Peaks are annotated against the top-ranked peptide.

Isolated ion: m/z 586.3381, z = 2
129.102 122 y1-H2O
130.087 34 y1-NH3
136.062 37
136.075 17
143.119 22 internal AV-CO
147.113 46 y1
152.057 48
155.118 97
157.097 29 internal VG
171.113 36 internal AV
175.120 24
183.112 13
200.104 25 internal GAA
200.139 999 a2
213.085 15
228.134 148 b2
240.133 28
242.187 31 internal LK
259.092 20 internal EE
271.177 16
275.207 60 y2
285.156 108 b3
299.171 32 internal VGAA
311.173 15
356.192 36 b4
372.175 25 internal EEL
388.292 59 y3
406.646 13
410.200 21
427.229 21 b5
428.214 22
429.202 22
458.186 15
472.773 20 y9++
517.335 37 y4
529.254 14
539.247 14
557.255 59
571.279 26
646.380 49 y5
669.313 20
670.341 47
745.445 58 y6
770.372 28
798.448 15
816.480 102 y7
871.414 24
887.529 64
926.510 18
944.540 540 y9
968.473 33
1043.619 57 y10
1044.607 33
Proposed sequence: (+57.02)-AVGAAVEELKK
Posterior probability: 75%
Precursor neutral mass: 1170.662 Da

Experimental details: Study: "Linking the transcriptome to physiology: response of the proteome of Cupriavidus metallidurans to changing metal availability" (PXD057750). This one is from Cupriavidus metallidurans CH34. Recorded for this sample: medium: Tris-buffered mineral salt medium with sodium gluconate. Protease used: trypsin. Acquired on Orbitrap Exploris 480 with HCD.